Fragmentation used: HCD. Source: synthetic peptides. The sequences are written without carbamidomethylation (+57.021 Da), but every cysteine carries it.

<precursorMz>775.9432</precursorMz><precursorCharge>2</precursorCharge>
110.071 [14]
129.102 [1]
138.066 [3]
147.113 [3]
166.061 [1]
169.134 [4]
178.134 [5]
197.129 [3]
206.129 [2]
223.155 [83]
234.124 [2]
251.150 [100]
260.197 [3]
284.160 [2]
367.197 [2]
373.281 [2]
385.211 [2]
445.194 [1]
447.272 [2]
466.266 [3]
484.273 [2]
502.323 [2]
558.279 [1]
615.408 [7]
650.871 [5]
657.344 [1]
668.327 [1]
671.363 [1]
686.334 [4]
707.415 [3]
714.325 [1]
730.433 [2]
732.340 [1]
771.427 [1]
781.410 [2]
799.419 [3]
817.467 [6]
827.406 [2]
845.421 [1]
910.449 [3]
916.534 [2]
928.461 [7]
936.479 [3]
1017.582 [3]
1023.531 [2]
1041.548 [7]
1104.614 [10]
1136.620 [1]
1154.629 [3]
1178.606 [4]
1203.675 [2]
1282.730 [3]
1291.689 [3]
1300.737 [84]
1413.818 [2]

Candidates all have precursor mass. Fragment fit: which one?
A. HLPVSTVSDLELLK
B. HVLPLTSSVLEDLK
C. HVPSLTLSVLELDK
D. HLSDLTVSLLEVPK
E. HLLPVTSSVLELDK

It is A, HLPVSTVSDLELLK. How many b and y ions does each candidate match? 20 for A, 7 for B, 5 for C, 6 for D and 6 for E.

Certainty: 0.99
Annotated peaks: imm. H 110.07, y1-18 129.10, y1 147.11, internal PV-28 169.13, internal PV 197.13, a2 223.16, b2 251.15, y2 260.20, internal PVS 284.16, y3 373.28, internal PVST 385.21, internal SDLE 445.19, b4 447.27, internal PVSTV 484.27, y4 502.32, y5 615.41, y12^2 650.87, y13^2 707.42, y6 730.43, y7 817.47, y8 916.53, b9 936.48, y9 1017.58, y10 1104.61, b11 1178.61, y11 1203.68, y12-18 1282.73, b12 1291.69, y12 1300.74, y13 1413.82